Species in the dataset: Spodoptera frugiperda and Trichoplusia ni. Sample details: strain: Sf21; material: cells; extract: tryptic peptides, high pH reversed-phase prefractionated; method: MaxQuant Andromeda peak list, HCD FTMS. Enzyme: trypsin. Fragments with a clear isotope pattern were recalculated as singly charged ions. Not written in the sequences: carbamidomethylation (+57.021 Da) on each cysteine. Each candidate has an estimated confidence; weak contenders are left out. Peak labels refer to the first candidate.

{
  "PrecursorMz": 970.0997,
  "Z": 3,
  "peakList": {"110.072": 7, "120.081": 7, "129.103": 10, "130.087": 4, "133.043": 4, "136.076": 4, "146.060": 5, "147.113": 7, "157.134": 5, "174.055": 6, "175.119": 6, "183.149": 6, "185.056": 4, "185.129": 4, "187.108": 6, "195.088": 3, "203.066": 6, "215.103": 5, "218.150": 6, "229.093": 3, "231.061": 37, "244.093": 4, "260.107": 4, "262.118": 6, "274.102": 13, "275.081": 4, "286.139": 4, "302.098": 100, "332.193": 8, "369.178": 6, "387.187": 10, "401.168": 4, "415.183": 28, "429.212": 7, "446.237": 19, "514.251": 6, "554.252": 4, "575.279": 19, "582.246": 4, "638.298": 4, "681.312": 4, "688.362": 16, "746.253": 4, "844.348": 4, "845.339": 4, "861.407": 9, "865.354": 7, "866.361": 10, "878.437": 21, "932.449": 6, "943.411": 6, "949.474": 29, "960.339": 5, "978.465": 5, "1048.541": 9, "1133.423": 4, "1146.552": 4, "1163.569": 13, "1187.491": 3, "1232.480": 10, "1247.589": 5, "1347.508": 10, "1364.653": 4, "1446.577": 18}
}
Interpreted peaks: 147.11 = y1, 218.15 = y2, 332.19 = y3, 446.24 = y4, 575.28 = y5, 688.36 = y6, 878.44 = y7, 949.47 = y8, 1048.54 = y9, 1163.57 = y10, 231.06 = b2, 302.10 = b3, 415.18 = b4, 514.25 = b5, 129.10 = y1-H2O, 130.09 = y1-NH3, 429.21 = y4-NH3, 861.41 = y7-NH3, 932.45 = y8-NH3, 1146.55 = y10-NH3, 203.07 = a2, 274.10 = a3, 387.19 = a4, 157.13 = internal-AI-CO, 185.13 = internal-AI, 187.11 = internal-VD-CO, 195.09 = internal-GH, 215.10 = internal-VD, 229.09 = internal-NN, 244.09 = internal-EN, 260.11 = internal-VC, 262.12 = internal-AW(kyn), 275.08 = internal-CN, 286.14 = internal-DVA, 110.07 = Imm-H, 120.08 = Imm-F, 133.04 = Imm-C(cam)
Assignment: DDAIVCNIGHFDCEVDVAW(kyn)LENNAK
Match probability: 90%
Runners-up: none found
Elemental formula: C123H186N34O44S2
Calculated mass: 2907.2804 Da
Cleavages seen: 14 of 24
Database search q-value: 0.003
Protein match: Adenosylhomocysteinase (LOC118273496, A0A2H1VCY7)
Residues: 291-315
Organism: Spodoptera frugiperda
Observed mass: 2907.277 Da